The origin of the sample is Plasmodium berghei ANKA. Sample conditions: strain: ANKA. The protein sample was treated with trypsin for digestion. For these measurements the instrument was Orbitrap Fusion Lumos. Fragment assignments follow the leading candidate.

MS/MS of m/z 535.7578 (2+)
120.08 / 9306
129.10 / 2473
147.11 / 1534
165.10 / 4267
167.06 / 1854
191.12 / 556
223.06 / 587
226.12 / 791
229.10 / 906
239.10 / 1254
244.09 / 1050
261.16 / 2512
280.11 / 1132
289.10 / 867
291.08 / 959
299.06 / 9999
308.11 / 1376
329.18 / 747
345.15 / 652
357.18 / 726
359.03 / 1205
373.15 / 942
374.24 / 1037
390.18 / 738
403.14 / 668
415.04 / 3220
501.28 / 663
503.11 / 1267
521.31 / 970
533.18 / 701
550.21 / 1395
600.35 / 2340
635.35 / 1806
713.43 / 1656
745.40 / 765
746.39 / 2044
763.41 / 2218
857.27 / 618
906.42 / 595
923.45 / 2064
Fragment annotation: {"120.08": "immonium F", "129.10": "y1-H2O", "147.11": "y1", "261.16": "y2", "280.11": "a2", "289.10": "int(C[+57.0215]Q)", "308.11": "b2", "374.24": "y3", "390.18": "int(QNF)", "403.14": "int(C[+57.0215]QN)", "521.31": "y4", "533.18": "b4-NH3", "550.21": "b4", "635.35": "y5", "746.39": "y6-NH3", "763.41": "y6", "906.42": "y7-NH3", "923.45": "y7"}
Match: FC[+57.0215]QNFLNK, 0.99
Mods: carbamidomethylation on C2
Theoretical neutral mass: 1069.5015 Da
Precursor mass error: -0.4 ppm
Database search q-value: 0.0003
Order taken from the database: none
Probably mixed in: GADIIVATPGR [z=2] - b3 244.09, b4 357.18, y5 501.28, y6 600.35, y7 713.43